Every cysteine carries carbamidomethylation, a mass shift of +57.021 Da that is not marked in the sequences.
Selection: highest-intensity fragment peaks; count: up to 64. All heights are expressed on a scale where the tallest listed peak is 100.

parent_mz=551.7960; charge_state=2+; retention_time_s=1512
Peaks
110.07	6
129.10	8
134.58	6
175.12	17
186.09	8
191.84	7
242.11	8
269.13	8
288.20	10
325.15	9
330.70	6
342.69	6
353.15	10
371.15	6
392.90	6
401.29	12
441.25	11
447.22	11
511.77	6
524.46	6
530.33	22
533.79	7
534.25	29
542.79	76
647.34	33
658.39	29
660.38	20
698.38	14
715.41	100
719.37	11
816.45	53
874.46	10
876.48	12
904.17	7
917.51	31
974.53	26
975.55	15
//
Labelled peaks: 175.12 is y1; 288.20 is y2; 401.29 is y3; 530.33 is y4; 658.39 is y5; 715.41 is y6; 816.45 is y7; 917.51 is y8; 974.53 is y9; 186.09 is b2; 698.38 is y6-NH3; 269.13 is b3-H2O; 371.15 is b4-NH3; 542.79 is parent-H2O++
Best hit: QGTTGQELLR, almost certain, 99%
Modified residues: none
Calculated monoisotopic mass: 1101.5778 Da
Bonds covered: 9 of 9
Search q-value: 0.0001
From protein: Serine/threonine-protein kinase ULK3 (Ulk3, D3ZHP7)
Protein positions: 358-367
Measured neutral mass: 1101.577 Da
Order taken from the database: none

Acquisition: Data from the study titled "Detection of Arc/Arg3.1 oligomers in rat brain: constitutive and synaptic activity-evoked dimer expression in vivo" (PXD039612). Sample organism: Rattus norvegicus. Digestion enzyme: trypsin. Acquired on Orbitrap Exploris 480 with HCD.